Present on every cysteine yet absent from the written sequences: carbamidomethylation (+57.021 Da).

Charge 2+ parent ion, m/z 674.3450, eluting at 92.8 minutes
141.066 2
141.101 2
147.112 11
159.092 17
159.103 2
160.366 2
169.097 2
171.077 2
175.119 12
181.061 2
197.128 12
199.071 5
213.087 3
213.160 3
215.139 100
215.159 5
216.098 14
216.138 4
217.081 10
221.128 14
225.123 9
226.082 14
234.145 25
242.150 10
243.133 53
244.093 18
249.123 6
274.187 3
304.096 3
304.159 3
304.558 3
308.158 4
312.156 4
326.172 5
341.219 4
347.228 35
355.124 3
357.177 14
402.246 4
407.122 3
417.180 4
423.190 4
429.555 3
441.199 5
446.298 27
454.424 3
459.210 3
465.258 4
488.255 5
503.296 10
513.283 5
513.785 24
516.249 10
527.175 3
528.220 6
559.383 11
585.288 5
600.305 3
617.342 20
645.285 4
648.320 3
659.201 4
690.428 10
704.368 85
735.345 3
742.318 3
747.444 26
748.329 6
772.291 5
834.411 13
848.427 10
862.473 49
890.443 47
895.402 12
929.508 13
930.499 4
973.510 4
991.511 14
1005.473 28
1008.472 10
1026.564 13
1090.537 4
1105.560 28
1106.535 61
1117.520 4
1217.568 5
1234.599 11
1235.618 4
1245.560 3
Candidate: IENEN(deam)GMIVLSK
Match confidence: confident
Mods: deamidation on N5
Calculated monoisotopic mass: 1346.6752 Da
Error: +0.2 ppm
Bonds covered: 11 of 11
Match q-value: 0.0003
Matched peaks:
215.139,a2
243.133,b2
862.473,y8
347.228,y3
1105.560,y10
446.298,y4
747.444,y7
234.145,y2
244.093,int EN
991.511,y9
216.098,int EN-CO
357.177,b3
226.082,int EN-H2O
147.112,y1
1234.599,y11
559.383,y5
690.428,y6
225.123,b2-H2O
772.291,b7-NH3
1217.568,y11-NH3
216.138,y2-H2O
417.180,int N(deam)GMI
973.510,y9-H2O
304.096,int N(deam)GM
213.160,int IV

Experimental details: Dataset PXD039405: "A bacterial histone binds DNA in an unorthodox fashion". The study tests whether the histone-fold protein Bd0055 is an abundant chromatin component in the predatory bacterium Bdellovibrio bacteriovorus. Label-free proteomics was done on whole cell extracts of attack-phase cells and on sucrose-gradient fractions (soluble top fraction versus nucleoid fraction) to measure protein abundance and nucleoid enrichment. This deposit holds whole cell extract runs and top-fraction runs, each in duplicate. Proteins were subjected to digestion with trypsin. Fragmentation was carried out by HCD.